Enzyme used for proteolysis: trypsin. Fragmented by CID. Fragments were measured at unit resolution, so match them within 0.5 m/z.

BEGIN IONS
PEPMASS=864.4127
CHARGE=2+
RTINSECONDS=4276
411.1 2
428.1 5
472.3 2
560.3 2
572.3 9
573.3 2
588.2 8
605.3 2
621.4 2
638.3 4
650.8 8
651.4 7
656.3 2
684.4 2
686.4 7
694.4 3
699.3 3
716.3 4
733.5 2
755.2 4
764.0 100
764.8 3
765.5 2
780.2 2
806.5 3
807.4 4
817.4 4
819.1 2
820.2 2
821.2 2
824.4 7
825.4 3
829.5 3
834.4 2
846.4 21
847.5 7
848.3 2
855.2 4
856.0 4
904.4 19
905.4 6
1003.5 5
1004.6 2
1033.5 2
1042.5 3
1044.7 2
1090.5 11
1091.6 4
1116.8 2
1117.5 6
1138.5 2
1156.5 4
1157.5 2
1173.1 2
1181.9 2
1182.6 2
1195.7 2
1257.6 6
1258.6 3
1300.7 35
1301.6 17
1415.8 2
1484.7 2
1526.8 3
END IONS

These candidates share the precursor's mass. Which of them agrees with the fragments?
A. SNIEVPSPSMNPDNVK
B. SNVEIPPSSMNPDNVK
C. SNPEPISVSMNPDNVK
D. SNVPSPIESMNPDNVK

Answer C: SNPEPISVSMNPDNVK. Count of matched b and y ions: 10 for A, 10 for B, 16 for C and 12 for D.

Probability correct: 0.99
Identified fragments:
y5: 572.3
y6: 686.4
y7: 817.4
y8: 904.4
y9: 1003.5
y10: 1090.5
y12: 1300.7
y12^2: 650.8
y14: 1526.8
y14^2: 764.0
b4: 428.1
b6: 638.3
b8: 824.4
b10: 1042.5
b11: 1156.5
b4-17: 411.1
b6-17: 621.4
b8-18: 806.5
b8-17: 807.4
b11-18: 1138.5
y5+i: 573.3
b8+i: 825.4
y8+i: 905.4
y9+i: 1004.6
y10+i: 1091.6
b11+i: 1157.5
y12+i: 1301.6